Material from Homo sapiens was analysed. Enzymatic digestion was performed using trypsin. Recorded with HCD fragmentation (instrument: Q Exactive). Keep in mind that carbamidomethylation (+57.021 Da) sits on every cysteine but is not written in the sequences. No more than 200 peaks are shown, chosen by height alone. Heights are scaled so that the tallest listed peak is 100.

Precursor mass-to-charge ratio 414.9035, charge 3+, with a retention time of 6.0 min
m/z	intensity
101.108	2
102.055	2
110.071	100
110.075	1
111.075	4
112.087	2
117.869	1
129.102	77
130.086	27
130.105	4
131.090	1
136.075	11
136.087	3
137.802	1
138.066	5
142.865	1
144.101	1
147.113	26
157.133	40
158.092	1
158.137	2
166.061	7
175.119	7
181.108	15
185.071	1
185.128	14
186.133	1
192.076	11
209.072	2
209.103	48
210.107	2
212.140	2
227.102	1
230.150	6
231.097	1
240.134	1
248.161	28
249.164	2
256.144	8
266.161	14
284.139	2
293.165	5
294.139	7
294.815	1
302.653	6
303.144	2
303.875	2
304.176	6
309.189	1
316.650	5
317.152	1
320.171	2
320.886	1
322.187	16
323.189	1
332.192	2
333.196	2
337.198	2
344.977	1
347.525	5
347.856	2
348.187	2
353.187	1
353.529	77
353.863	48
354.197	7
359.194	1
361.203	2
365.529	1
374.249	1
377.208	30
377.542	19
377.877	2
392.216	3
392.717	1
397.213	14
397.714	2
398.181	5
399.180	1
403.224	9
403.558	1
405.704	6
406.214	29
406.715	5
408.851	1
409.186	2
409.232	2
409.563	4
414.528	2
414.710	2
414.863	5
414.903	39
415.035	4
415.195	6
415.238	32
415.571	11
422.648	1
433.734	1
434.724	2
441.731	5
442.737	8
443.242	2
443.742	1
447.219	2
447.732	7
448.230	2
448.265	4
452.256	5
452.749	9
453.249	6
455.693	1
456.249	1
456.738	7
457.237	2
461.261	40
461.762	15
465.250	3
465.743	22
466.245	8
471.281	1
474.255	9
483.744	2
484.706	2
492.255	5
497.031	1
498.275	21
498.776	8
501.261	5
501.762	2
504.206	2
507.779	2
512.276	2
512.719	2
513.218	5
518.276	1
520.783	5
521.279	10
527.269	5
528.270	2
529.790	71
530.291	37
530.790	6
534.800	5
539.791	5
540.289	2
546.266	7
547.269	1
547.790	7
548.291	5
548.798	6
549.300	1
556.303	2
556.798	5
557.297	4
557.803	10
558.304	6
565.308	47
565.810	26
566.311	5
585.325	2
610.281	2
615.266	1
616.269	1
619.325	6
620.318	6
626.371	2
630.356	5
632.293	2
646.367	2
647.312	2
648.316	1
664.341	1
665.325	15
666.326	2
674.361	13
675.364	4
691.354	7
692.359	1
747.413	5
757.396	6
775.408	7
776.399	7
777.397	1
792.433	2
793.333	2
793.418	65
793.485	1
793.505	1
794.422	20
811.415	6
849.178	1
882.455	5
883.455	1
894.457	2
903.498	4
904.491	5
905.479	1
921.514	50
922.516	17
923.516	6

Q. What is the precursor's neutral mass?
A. Multiplying (m/z − 1.00728) by 3 gives a neutral mass of 1241.689 Da.

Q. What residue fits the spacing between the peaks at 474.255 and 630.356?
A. With a residue mass of 156.101, arginine (R) matches the gap of 156.101.

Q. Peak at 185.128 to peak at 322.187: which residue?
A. Observed difference: 137.059. Matching residue: histidine (H). Residue mass: 137.059.

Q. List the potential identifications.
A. LAHKYRPETK
How sure: 99%

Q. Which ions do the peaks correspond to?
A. 147.113 is y1, 248.161 is y2, 474.255 is y4, 630.356 is y5, 793.418 is y6, 397.213 is y6++, 921.514 is y7, 461.261 is y7++, 529.790 is y8++, 353.529 is y8+++, 565.308 is y9++, 377.208 is y9+++, 185.128 is b2, 322.187 is b3, 498.275 is b8++, 129.102 is y1-H2O, 130.086 is y1-NH3, 230.150 is y2-H2O, 359.194 is y3-H2O, 456.249 is y4-H2O, 775.408 is y6-H2O, 776.399 is y6-NH3, 903.498 is y7-H2O, 904.491 is y7-NH3, 452.256 is y7-H2O++, 452.749 is y7-NH3++, 520.783 is y8-H2O++, 521.279 is y8-NH3++, 556.303 is y9-H2O++, 556.798 is y9-NH3++, 304.176 is b3-H2O, 539.791 is b9-H2O++, 157.133 is a2, 409.232 is p-NH3+++, 414.903 is p+++, 181.108 is int(AH-CO), 209.103 is int(AH), 227.102 is int(PE), 231.097 is int(ET), 266.161 is int(HK), 320.171 is int(YR), 337.198 is int(AHK), 448.265 is int(KYR), 546.266 is int(YRPE), 585.325 is int(HKYR), 101.108 is Imm-K, 102.055 is Imm-E, 110.071 is Imm-H, 112.087 is Imm-R-NH3, 136.075 is Imm-Y, 111.075 is Imm-H M+1, 130.105 is y1-H2O M+1, 131.090 is y1-NH3 M+1, 158.137 is a2 M+1, 186.133 is b2 M+1, 210.107 is int(AH) M+1, 249.164 is y2 M+1, 323.189 is b3 M+1, 353.863 is y8+++ M+1, 354.197 is y8+++ M+2, 377.542 is y9+++ M+1, 377.877 is y9+++ M+2, 397.714 is y6++ M+1, 415.238 is p+++ M+1, 415.571 is p+++ M+2, 453.249 is y7-NH3++ M+1, 461.762 is y7++ M+1, 498.776 is b8++ M+1, 530.291 is y8++ M+1, 530.790 is y8++ M+2, 540.289 is b9-H2O++ M+1, 547.269 is int(YRPE) M+1, 557.297 is y9-NH3++ M+1, 565.810 is y9++ M+1, 566.311 is y9++ M+2, 777.397 is y6-NH3 M+1, 794.422 is y6 M+1, 922.516 is y7 M+1, 923.516 is y7 M+2